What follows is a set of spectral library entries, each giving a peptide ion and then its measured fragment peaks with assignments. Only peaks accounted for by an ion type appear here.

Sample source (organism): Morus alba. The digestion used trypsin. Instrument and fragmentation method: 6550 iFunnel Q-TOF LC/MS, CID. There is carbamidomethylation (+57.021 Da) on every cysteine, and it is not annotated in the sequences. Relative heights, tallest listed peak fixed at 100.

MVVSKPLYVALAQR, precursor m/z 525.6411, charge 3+
m/z:70.065 y:30 annotation:P immonium
m/z:72.080 y:52 annotation:V immonium
m/z:84.044 y:18 annotation:Q-NH3 immonium
m/z:86.096 y:45 annotation:L/I immonium
m/z:104.050 y:63 annotation:M immonium
m/z:136.074 y:24 annotation:Y immonium
m/z:203.120 y:100 annotation:a2
m/z:216.134 y:35 annotation:internal SK
m/z:231.114 y:87 annotation:b2
m/z:244.156 y:14 annotation:y4++
m/z:302.189 y:13 annotation:a3
m/z:303.175 y:52 annotation:y2
m/z:374.212 y:47 annotation:y3
m/z:459.750 y:13 annotation:b8++
m/z:487.296 y:26 annotation:y4
m/z:558.337 y:58 annotation:y5
m/z:657.404 y:27 annotation:y6
m/z:672.904 y:72 annotation:y12++
m/z:722.436 y:30 annotation:y13++
m/z:1030.603 y:20 annotation:y9
P(correct): 99%

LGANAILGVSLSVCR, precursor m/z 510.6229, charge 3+
m/z:72.080 y:66 annotation:V immonium
m/z:86.096 y:100 annotation:L/I immonium
m/z:335.149 y:8 annotation:y2
m/z:352.681 y:8 annotation:y6-NH3++
m/z:427.235 y:14 annotation:b5
m/z:430.226 y:8 annotation:y8-H2O++
m/z:434.220 y:9 annotation:y3
m/z:521.253 y:52 annotation:y4
m/z:540.309 y:19 annotation:b6
m/z:634.340 y:10 annotation:y5
m/z:703.360 y:13 annotation:y6-H2O
m/z:710.417 y:15 annotation:b8
m/z:721.378 y:16 annotation:y6
m/z:878.502 y:10 annotation:b10-H2O
P(correct): 99%